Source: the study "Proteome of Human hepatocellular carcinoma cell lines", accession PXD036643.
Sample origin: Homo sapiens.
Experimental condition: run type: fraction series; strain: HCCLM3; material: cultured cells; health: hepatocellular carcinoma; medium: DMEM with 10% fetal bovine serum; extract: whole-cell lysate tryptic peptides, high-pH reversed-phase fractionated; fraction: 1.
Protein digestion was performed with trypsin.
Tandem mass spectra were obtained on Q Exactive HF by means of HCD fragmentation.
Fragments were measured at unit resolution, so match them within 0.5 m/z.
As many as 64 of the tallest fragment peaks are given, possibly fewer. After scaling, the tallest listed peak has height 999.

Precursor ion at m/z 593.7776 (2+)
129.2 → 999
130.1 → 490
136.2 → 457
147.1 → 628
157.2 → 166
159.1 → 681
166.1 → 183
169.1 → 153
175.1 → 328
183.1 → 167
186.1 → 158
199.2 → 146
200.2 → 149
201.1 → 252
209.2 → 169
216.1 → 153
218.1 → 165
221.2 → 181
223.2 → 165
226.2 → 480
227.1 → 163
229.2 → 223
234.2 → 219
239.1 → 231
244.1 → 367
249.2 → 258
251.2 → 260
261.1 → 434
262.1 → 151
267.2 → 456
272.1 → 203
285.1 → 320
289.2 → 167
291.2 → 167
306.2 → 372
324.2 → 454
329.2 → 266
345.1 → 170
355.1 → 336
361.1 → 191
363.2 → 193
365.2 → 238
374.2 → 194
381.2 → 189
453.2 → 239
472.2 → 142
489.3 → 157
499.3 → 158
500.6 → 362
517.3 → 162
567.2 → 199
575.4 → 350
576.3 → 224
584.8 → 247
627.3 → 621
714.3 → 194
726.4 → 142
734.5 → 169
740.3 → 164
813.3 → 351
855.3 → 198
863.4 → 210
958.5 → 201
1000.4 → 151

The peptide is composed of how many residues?
The peptide is 10 residues long.

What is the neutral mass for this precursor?
In daltons, 1185.541, from (m/z − 1.00728) × 2.

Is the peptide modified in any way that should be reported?
No, none.

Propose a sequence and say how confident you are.
SVHENMDLNK
Conf.: 99%

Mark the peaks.
y1 147.1 | y2 261.1 | y3 374.2 | y4 489.3 | y6 734.5 | y7 863.4 | y8 1000.4 | y8^2+ 500.6 | b3 324.2 | b4 453.2 | b5 567.2 | b7 813.3 | y1-18 129.2 | y2-17 244.1 | b2-18 169.1 | b3-18 306.2 | a2 159.1 | precursor-18^2+ 584.8

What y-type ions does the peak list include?
y1, y2, y3, y4, y6, y7 and y8.

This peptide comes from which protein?
Charged multivesicular body protein 4c (CHMP4C, Q96CF2), residues 118 to 127.